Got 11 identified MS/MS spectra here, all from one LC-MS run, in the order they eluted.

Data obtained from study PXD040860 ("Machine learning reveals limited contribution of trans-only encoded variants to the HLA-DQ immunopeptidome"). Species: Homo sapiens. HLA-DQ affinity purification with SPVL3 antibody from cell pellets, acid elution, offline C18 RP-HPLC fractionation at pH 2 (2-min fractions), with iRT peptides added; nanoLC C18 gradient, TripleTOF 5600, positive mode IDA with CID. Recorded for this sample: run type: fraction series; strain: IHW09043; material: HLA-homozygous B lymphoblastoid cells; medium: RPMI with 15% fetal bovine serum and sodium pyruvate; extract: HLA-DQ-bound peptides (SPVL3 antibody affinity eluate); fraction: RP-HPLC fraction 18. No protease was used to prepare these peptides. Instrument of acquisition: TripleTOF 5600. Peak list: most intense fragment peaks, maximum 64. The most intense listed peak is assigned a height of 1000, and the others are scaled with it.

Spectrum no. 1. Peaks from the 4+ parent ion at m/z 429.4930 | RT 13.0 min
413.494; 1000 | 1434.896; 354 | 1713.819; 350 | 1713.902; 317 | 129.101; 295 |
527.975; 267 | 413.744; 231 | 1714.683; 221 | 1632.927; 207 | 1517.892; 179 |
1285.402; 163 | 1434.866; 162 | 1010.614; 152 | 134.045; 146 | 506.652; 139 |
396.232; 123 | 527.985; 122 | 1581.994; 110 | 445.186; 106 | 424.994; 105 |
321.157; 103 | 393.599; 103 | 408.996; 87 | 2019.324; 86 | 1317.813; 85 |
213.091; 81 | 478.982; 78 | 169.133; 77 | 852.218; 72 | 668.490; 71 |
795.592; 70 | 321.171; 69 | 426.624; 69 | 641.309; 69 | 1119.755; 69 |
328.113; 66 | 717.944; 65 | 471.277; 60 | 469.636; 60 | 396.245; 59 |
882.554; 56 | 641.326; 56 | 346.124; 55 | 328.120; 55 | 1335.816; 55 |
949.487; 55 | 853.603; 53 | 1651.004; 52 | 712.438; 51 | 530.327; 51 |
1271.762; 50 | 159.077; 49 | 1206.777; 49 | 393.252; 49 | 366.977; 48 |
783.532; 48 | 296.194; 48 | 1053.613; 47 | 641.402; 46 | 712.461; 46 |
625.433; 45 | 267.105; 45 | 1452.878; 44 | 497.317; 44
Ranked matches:
1. ADKRIKVAKPVVEM[Oxidation]D (prob. 90%)
Modifications: oxidation on M14
Bond coverage: 5 of 14
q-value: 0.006
Measured neutral mass: 1713.943 Da
Order not fixed by the main ion series: A1-K6, V7-A8, K9-V11, V12-E13
Ion assignments: {"y1": 134.045, "a2": 159.077, "y3-CH4SO": 346.124, "precursor-CH4SO 4+": 413.494, "precursor-CH4SO 4+ iso1": 413.744, "precursor-H2O 4+": 424.994, "b9-NH3 2+": 497.317, "b14 3+": 527.975, "b6": 712.438, "b13 2+": 717.944, "b8": 882.554, "b11": 1206.777, "b13": 1434.866}

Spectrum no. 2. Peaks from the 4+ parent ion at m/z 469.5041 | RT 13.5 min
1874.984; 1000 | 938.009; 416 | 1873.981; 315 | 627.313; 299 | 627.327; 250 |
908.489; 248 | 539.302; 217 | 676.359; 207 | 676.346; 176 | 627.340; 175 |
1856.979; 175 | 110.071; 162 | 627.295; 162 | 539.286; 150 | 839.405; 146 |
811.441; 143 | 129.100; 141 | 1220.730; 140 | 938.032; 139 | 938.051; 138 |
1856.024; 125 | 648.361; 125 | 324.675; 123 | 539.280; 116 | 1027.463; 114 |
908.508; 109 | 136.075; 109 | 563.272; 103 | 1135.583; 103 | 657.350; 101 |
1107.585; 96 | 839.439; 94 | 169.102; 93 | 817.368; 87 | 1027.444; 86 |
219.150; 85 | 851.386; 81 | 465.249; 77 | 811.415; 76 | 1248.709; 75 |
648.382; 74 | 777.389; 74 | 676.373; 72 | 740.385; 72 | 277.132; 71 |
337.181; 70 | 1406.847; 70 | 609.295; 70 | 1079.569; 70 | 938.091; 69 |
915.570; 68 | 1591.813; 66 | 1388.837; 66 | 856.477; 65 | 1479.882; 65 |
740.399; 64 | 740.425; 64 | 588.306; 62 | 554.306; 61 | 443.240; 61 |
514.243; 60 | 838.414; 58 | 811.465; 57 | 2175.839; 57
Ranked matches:
1. LPRGDHYKPAISHRDL (prob. 90%)
Modifications: none
Bond coverage: 7 of 15
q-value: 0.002
Measured neutral mass: 1873.987 Da
Order not fixed by the main ion series: L1-D5, S12-L16
Ion assignments: {"immonium H": 110.071, "immonium Y": 136.075, "precursor-NH3 4+": 465.249, "b5": 539.286, "y5-H2O": 609.295, "y5": 627.327, "b6": 676.359, "y6": 740.399, "a7": 811.415, "y7": 811.441, "b7": 839.405, "y8": 908.489, "b10": 1135.583, "b11": 1248.709, "precursor": 1874.984}

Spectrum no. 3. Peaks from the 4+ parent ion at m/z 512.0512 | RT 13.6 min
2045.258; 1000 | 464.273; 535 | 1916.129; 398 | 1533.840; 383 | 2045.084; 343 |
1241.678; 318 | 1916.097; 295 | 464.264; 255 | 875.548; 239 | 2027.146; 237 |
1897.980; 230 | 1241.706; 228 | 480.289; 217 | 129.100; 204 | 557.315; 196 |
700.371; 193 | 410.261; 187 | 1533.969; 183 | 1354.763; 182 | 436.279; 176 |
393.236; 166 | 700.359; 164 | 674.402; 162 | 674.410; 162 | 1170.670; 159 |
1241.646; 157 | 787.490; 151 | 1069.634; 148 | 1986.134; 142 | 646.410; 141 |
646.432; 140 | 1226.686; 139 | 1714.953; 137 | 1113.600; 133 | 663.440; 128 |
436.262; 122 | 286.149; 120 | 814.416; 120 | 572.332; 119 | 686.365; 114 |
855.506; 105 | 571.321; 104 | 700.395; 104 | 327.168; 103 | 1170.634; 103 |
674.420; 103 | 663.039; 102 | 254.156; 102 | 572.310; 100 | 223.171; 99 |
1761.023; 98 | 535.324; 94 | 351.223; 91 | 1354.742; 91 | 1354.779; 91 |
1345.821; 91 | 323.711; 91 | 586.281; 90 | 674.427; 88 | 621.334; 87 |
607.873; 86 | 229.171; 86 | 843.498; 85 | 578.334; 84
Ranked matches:
1. RPRAPIIAVTRNPQTARQ (prob. 90%)
Modifications: none
Bond coverage: 6 of 17
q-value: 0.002
Measured neutral mass: 2044.176 Da
Order not fixed by the main ion series: R1-R3, A4-I6, V9-R11, P13-Q18
Ion assignments: {"y2-NH3": 286.149, "int(PQT)": 327.168, "b3-NH3": 393.236, "b3": 410.261, "b4-NH3": 464.273, "b11-NH3 2+": 607.873, "y11 2+": 621.334, "b6-NH3": 674.410, "y6": 700.371, "b7-NH3": 787.490, "y7": 814.416, "b8": 875.548, "y10": 1170.634, "y11": 1241.678, "b12": 1345.821, "y12": 1354.763}

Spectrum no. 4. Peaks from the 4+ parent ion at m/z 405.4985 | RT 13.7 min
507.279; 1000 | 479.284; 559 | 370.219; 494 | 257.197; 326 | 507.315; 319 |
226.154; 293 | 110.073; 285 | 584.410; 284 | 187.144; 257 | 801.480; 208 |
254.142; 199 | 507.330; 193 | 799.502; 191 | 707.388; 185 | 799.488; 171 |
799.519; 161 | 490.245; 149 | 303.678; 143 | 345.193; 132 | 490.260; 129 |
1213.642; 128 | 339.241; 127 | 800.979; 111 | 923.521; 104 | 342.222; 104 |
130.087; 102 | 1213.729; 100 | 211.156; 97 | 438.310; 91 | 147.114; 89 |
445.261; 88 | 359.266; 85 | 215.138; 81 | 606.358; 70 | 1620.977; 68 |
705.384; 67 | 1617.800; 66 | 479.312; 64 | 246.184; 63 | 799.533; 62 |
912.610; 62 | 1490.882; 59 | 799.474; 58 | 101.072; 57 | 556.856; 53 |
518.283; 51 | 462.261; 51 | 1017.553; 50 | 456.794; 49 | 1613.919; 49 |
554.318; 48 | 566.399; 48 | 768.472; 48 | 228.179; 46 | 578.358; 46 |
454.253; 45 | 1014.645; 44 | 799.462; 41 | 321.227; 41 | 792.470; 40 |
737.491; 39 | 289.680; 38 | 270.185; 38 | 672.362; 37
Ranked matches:
1. RVNHVTLSQPKIVK (prob. 99%)
Modifications: none
Bond coverage: 10 of 13
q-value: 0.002
Measured neutral mass: 1617.965 Da
Order not fixed by the main ion series: R1-N3, P10-K11
Ion assignments: {"immonium Q": 101.072, "immonium H": 110.073, "y1-NH3": 130.087, "y1": 147.114, "int(TL-CO)": 187.144, "int(TL)": 215.138, "int(PK)": 226.154, "a2": 228.179, "y2": 246.184, "b4 2+": 254.142, "b5 2+": 303.678, "int(PKI)": 339.241, "a3": 342.222, "b6-H2O 2+": 345.193, "y3": 359.266, "b3": 370.219, "int(PKIV)": 438.310, "b8-H2O 2+": 445.261, "b8 2+": 454.253, "y8 2+": 456.794, "a4": 479.284, "b4-NH3": 490.245, "b4": 507.279, "y9 2+": 507.315, "b9 2+": 518.283, "y10 2+": 556.856, "y5": 584.410, "b5": 606.358, "b6": 707.388, "y7": 799.502, "b9-H2O": 1017.553}

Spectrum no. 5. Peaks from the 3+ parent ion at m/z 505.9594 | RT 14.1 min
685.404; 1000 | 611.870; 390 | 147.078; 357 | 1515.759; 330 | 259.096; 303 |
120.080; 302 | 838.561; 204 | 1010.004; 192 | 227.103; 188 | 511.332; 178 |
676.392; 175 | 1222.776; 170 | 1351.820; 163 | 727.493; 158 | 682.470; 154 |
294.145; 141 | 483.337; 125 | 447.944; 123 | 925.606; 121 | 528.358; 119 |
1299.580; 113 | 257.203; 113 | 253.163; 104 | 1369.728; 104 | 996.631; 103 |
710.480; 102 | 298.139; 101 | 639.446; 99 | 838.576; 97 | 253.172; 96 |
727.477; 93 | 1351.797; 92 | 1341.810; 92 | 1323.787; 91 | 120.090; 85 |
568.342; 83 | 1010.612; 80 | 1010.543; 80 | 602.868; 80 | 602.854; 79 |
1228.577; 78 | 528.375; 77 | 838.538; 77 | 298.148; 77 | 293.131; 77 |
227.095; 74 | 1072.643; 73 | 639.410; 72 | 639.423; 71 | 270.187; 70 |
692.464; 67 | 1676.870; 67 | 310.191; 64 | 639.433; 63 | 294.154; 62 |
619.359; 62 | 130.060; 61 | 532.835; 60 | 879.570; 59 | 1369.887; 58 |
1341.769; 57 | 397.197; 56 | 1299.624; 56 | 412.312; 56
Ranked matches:
1. LRGLAKAKPEASFQ (prob. 99%)
Modifications: none
Bond coverage: 8 of 13
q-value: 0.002
Measured neutral mass: 1514.856 Da
Order not fixed by the main ion series: L1-A5, P9-E10
Ion assignments: {"immonium F": 120.080, "y1": 147.078, "int(PE)": 227.103, "b2-NH3": 253.163, "y2": 294.145, "int(PEA)": 298.139, "b3-NH3": 310.191, "b5": 511.332, "b10 2+": 532.835, "b11 2+": 568.342, "b12-H2O 2+": 602.868, "b12 2+": 611.870, "b6": 639.433, "b13-H2O 2+": 676.392, "b13 2+": 685.404, "b7-H2O": 692.464, "b7": 710.480, "b8": 838.561, "b13-H2O": 1351.797}

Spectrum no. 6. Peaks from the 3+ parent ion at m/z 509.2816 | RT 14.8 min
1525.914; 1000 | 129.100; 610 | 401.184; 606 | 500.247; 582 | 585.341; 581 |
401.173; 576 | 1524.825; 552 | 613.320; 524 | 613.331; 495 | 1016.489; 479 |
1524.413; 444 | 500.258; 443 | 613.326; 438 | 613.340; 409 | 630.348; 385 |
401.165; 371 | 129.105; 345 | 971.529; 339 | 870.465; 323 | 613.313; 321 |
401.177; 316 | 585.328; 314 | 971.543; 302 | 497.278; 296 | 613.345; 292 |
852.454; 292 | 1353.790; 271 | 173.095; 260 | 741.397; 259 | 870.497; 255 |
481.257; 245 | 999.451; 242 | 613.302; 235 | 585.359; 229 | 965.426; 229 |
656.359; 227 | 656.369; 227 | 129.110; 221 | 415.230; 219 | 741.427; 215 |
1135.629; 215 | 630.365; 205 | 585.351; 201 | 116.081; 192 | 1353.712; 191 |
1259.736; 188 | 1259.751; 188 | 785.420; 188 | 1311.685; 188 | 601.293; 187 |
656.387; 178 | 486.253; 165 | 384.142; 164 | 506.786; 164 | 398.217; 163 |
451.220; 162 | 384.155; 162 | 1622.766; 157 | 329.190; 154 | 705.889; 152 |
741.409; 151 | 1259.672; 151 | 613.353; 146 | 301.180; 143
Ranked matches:
1. REDVLKEAVANKGP (prob. 99%)
Modifications: none
Bond coverage: 9 of 13
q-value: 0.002
Measured neutral mass: 1524.823 Da
Order not fixed by the main ion series: R1-D3, V9-A10, N11-K12
Ion assignments: {"y2": 173.095, "b3-NH3": 384.155, "b3": 401.177, "y4": 415.230, "b4": 500.247, "y6": 585.341, "b5": 613.331, "y7": 656.369, "b13 2+": 705.889, "b6": 741.427, "y8": 785.420, "b7-H2O": 852.454, "b7": 870.465}

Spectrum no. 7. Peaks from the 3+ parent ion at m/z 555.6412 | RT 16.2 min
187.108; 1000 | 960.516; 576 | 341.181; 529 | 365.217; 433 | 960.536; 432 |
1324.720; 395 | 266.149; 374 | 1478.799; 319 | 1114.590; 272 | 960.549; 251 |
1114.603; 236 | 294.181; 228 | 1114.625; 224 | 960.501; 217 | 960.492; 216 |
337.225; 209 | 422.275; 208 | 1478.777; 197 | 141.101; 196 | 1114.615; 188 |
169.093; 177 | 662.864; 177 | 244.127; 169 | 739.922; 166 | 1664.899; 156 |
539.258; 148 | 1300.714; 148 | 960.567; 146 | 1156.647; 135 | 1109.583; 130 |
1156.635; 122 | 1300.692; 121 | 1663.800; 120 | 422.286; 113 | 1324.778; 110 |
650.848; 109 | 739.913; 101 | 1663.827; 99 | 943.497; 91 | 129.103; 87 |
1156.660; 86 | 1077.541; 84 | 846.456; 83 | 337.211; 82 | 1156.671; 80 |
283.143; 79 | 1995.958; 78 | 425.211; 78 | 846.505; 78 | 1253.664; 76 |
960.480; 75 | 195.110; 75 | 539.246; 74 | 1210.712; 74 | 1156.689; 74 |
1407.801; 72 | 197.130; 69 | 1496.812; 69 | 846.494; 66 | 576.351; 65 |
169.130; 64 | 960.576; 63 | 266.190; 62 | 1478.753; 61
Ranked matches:
1. APPVPPVKPGAGAANPGPA (prob. 90%)
Modifications: none
Bond coverage: 6 of 18
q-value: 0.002
Measured neutral mass: 1663.902 Da
Order not fixed by the main ion series: A1-P2, P5-N15, P18-A19
Ion assignments: {"a2": 141.101, "b2": 169.093, "y2": 187.108, "y3": 244.127, "b3": 266.149, "int(PPV)": 294.181, "y4": 341.181, "b4": 365.217, "int(PPVK)": 422.275, "int(PGAGAA)": 425.211, "int(PPVKPG)": 576.351, "y15 2+": 650.848, "b15 2+": 662.864, "b17 2+": 739.913, "y15": 1300.692, "b15": 1324.720, "b17": 1478.799, "y17": 1496.812, "precursor": 1664.899}

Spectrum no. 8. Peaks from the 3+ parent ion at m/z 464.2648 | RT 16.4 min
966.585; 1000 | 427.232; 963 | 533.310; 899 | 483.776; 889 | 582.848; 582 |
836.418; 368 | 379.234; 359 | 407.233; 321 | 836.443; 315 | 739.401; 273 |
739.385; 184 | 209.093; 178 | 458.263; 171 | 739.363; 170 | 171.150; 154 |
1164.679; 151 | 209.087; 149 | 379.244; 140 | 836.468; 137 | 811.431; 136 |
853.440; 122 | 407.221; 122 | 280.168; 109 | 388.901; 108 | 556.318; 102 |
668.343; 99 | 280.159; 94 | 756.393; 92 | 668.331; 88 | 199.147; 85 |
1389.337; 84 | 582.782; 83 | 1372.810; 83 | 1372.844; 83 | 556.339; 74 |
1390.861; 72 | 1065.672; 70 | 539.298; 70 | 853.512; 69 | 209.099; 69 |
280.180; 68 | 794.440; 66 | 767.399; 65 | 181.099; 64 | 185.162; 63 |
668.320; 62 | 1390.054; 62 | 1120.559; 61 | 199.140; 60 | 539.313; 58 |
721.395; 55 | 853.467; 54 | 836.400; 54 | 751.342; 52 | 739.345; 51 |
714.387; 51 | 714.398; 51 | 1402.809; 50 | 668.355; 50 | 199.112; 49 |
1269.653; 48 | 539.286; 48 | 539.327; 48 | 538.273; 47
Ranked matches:
1. EPVVLPAEARRGP (prob. 90%)
Modifications: none
Bond coverage: 5 of 12
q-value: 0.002
Measured neutral mass: 1389.773 Da
Order not fixed by the main ion series: E1-P2, P6-E8, A9-P13
Ion assignments: {"b2-H2O": 209.093, "y11 3+": 388.901, "b4-H2O": 407.233, "y8 2+": 427.232, "precursor-H2O 3+": 458.263, "y9 2+": 483.776, "y10 2+": 533.310, "y5-NH3": 539.298, "y5": 556.339, "y11 2+": 582.848, "y6-NH3": 668.343, "y7-NH3": 739.385, "y8-NH3": 836.443, "y8": 853.467, "y11": 1164.679}

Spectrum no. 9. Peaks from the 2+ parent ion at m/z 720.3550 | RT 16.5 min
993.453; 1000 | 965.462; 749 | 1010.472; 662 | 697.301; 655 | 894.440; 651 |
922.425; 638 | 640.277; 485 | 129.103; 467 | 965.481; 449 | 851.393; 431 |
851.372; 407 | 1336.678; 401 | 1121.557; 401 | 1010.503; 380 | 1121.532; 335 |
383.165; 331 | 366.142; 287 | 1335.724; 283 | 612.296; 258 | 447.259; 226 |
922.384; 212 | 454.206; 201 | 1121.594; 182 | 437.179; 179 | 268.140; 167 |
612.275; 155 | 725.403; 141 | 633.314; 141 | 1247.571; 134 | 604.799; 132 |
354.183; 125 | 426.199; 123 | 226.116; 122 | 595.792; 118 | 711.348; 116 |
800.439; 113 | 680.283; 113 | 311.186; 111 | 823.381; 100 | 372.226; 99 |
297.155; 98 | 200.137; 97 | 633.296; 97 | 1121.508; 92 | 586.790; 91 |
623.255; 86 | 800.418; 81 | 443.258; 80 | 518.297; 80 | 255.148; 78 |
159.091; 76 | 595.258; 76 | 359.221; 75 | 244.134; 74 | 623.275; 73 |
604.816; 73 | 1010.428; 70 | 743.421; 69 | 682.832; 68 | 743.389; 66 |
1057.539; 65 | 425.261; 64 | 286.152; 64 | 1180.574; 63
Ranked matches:
1. [Gln->pyro-Glu]-QRDAWGPGAAKSGVG (prob. 99%)
Modifications: cyclisation to pyroglutamate on the N-terminus
Bond coverage: 12 of 14
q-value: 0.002
Measured neutral mass: 1438.695 Da
Order not fixed by the main ion series: Q1-R2, P7-G8
Ion assignments: {"immonium W": 159.091, "int(AK)": 200.137, "b2": 268.140, "int(PGAA)": 297.155, "b3-NH3": 366.142, "int(KSGV)": 372.226, "b3": 383.165, "b8 2+": 426.199, "b4-NH3": 437.179, "y5": 447.259, "b4": 454.206, "y6": 518.297, "y13 2+": 586.790, "b12-H2O 2+": 595.792, "b12 2+": 604.799, "b5-NH3": 623.255, "b13 2+": 633.296, "b5": 640.277, "b6-NH3": 680.283, "b14 2+": 682.832, "b6": 697.301, "precursor-H2O 2+": 711.348, "y9-H2O": 725.403, "y10": 800.418, "a8": 823.381, "b8": 851.372, "b9": 922.425, "a10": 965.462, "b10": 993.453, "y12": 1057.539, "b11": 1121.557, "b13-H2O": 1247.571}

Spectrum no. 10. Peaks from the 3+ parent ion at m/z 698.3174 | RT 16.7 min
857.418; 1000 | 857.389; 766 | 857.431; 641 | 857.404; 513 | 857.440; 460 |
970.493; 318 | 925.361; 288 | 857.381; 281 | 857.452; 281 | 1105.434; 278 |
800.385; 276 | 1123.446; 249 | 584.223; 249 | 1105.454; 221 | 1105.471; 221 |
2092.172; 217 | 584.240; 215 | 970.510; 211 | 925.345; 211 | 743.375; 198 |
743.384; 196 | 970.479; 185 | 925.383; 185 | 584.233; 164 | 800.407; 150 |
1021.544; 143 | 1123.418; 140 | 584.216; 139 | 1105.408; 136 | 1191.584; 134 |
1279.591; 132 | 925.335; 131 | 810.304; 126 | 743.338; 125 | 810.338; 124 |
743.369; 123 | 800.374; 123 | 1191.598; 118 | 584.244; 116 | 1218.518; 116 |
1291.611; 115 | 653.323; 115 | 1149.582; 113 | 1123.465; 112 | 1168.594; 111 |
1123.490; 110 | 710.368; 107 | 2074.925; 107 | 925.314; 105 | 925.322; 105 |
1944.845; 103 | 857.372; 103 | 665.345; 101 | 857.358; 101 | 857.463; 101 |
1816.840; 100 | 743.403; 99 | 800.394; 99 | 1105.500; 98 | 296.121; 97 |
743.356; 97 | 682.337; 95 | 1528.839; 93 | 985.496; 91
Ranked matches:
1. DPEPDQQDPTLGGPARAAEE (prob. 90%)
Modifications: none
Bond coverage: 7 of 19
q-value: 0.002
Measured neutral mass: 2091.930 Da
Order not fixed by the main ion series: D1-Q7, P9-T10, P14-A18
Ion assignments: {"int(PDQQD)": 584.233, "y7": 743.369, "y8": 800.394, "b7": 810.338, "y9": 857.418, "b8": 925.361, "y10": 970.493, "b10-H2O": 1105.434, "b10": 1123.446, "y12": 1168.594, "b11-H2O": 1218.518, "b18": 1816.840}

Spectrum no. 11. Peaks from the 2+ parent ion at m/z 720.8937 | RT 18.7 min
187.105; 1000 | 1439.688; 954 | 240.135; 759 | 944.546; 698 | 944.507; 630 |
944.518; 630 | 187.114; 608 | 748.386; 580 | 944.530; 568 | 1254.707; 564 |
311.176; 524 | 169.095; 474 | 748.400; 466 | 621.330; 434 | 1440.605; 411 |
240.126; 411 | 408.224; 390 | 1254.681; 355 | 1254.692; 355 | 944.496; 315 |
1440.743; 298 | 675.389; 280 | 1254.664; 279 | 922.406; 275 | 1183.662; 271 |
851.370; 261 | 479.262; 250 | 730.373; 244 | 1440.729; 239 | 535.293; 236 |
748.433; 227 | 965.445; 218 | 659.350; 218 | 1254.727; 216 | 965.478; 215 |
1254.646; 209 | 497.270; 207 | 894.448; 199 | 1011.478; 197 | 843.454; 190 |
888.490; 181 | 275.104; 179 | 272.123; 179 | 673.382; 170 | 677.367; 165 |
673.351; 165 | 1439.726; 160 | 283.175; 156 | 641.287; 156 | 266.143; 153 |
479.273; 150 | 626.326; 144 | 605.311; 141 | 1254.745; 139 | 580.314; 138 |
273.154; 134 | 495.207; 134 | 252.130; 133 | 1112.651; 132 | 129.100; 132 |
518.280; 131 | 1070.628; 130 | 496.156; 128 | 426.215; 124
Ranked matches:
1. APTPAPAAAPVPAAAPA (prob. 90%)
Modifications: none
Bond coverage: 7 of 16
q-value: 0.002
Measured neutral mass: 1439.773 Da
Order not fixed by the main ion series: A1-P2, T3-P6, P10-V11, P12-A14, P16-A17
Ion assignments: {"b2": 169.095, "y2": 187.105, "y3-H2O": 240.135, "b3-H2O": 252.130, "int(PAPAA)": 408.224, "int(PAPAAA)": 479.262, "y6": 497.270, "b6": 535.293, "b8-H2O": 659.350, "b8": 677.367, "b9": 748.400, "b11": 944.518, "b14": 1183.662, "b15": 1254.681}